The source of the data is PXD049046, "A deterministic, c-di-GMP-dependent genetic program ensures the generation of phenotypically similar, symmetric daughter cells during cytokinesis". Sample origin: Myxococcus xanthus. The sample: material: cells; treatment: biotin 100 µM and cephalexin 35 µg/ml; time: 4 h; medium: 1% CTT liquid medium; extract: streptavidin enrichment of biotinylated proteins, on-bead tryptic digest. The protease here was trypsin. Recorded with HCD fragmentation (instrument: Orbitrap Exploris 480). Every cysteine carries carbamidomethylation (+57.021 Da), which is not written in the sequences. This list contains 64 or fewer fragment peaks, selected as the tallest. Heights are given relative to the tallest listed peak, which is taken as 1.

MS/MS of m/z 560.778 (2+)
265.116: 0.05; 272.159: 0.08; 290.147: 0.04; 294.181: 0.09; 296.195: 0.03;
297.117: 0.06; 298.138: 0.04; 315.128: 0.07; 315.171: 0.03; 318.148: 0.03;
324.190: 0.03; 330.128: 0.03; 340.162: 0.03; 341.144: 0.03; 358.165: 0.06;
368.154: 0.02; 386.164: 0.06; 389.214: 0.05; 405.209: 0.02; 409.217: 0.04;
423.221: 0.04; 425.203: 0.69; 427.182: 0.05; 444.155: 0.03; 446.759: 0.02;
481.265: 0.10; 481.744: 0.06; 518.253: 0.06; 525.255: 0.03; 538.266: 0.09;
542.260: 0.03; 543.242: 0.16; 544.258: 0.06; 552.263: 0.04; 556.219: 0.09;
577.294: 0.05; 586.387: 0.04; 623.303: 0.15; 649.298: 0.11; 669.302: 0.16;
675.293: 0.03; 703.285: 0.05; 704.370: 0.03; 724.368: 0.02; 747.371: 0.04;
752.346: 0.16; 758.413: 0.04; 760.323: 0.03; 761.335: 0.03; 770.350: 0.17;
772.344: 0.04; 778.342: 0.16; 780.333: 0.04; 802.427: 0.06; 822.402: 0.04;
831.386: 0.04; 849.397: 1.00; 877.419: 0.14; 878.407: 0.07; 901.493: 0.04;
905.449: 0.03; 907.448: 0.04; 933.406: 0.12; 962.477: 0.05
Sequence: SALPEAEEFK (near certain)
Modified residues: none
Theoretical neutral mass: 1119.5448 Da
Intensity explained: 49%
Bond coverage: 7 of 9
Source protein: Ferredoxin (BHS09_14745, A0A4Y6AGX4)
Observed mass: 1119.541 Da
Fragment assignments: 294.181: y2; 423.221: y3; 552.263: y4; 623.303: y5; 752.346: y6; 849.397: y7; 425.203: y7++; 962.477: y8; 481.744: y8++; 272.159: b3; 405.209: y3-H2O; 831.386: y7-H2O; 298.138: int. PEA; 330.128: int. EAE; 427.182: int. PEAE; 556.219: int. PEAEE
Likely co-fragmented peptide: GEYTMEFSR [z=2] - 409.217: y3; 669.302: y5; 770.350: y6; 933.406: y7